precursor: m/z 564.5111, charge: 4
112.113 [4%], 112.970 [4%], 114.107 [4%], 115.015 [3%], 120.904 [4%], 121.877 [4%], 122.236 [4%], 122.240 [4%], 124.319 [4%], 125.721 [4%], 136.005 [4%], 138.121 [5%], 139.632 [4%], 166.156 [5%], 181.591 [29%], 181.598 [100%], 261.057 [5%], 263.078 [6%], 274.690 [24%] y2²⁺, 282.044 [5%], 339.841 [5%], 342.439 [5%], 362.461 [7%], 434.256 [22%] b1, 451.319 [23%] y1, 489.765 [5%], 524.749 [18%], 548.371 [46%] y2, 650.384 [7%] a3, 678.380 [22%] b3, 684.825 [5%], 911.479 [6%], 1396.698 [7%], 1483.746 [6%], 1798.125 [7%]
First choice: [+304.2071]-EMLAS[+79.9663]DDEEESSPK[+304.2071]
How sure: 0.55
Alternative assignments: [+304.2071]-EMLASDDEEESS[+79.9663]PK[+304.2071] (confidence 0.25); [+304.2071]-EMLASDDEEES[+79.9663]SPK[+304.2071] (confidence 0.10)
The doubt is over which residue is modified.
Protein: Nexilin (Nexn, Q7TPW1) | Taxon: Mus musculus

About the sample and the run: The material is from Mus musculus. Proteolytic enzyme: trypsin. Fragmented using HCD.